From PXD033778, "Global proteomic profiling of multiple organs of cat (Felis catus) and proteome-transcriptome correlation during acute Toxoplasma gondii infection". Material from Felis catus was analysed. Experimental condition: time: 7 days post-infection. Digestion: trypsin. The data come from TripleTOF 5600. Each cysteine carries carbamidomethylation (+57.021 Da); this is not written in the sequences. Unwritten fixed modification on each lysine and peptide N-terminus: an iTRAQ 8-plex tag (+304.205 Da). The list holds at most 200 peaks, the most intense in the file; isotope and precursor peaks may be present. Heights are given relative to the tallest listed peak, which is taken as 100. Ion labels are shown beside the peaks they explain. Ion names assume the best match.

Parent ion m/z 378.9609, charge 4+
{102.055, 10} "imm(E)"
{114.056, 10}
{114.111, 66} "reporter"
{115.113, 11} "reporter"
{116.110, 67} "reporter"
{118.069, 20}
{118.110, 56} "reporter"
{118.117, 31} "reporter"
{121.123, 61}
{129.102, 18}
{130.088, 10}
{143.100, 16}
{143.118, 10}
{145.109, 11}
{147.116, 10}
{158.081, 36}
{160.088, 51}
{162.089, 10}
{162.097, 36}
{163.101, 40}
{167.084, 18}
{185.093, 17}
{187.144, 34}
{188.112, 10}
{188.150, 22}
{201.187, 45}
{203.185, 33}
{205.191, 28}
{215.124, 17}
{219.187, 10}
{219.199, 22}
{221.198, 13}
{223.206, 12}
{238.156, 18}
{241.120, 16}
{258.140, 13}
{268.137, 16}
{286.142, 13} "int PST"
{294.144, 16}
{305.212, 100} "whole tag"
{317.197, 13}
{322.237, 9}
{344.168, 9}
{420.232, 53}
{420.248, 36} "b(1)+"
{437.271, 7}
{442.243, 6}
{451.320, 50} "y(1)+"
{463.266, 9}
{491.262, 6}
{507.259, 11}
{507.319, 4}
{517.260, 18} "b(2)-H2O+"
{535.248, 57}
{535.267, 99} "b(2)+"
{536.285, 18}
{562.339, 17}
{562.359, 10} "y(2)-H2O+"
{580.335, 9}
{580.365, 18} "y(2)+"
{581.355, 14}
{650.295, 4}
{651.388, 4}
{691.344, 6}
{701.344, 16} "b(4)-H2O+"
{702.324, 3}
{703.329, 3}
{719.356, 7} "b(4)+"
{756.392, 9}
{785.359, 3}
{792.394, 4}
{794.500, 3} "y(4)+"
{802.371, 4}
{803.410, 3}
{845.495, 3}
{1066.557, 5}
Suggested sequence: DDPSTIEK (prob. 0.99)
Modified residues: only the fixed ones
Calculated monoisotopic mass: 1511.8293 Da
Intensity explained: 38%
Species: Felis catus
Observed mass: 1511.814 Da
Order taken from the database: P3-S4, T5-I6